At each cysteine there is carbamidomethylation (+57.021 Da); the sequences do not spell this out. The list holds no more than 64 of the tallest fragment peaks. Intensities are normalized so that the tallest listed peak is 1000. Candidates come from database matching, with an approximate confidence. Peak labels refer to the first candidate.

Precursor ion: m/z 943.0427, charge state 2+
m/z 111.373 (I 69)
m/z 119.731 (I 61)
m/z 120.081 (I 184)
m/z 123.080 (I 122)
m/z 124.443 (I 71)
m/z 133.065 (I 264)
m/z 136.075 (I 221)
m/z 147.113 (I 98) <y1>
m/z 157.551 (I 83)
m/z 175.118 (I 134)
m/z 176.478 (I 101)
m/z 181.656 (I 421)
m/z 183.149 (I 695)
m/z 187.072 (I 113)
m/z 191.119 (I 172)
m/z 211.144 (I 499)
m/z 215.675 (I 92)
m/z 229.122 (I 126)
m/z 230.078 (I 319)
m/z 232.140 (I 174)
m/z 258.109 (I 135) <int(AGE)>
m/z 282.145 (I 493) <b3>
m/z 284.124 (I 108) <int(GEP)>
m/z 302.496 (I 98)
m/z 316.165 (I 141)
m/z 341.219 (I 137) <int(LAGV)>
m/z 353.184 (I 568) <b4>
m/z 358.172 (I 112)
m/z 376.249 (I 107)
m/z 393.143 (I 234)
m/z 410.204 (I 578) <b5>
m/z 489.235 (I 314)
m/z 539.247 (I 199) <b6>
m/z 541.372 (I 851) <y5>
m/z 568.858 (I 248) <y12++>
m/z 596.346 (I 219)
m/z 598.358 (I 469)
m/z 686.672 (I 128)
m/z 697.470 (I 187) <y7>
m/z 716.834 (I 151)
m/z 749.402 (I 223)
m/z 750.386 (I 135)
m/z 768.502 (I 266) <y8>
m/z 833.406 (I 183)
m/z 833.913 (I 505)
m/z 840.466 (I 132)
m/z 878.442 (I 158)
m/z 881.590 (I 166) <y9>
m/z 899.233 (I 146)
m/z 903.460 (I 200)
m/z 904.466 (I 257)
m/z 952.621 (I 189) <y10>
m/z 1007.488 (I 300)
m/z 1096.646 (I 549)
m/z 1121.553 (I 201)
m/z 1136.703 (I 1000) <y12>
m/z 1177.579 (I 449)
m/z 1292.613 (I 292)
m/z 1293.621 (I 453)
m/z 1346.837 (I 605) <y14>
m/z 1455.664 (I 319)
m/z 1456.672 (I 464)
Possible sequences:
1. [Gln->pyro-Glu]-QVAAGEPLPSALAGVPLALK (99%)
Calculated mass: 1884.0720 Da; Error: -0.6 ppm; Source protein: Glutamyl-tRNA(Gln) amidotransferase subunit A (gatA, P9WQA1); Protein positions: 62-81; Order not shown by the fragments: Q1-A3, P7-L8, P9-S10, G14-V15, P16-L19

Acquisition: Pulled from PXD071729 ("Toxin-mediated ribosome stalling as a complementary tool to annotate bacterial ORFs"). Origin (species): Mycobacterium tuberculosis H37Rv. The protein sample was treated with trypsin for digestion. The instrument used was Orbitrap Eclipse.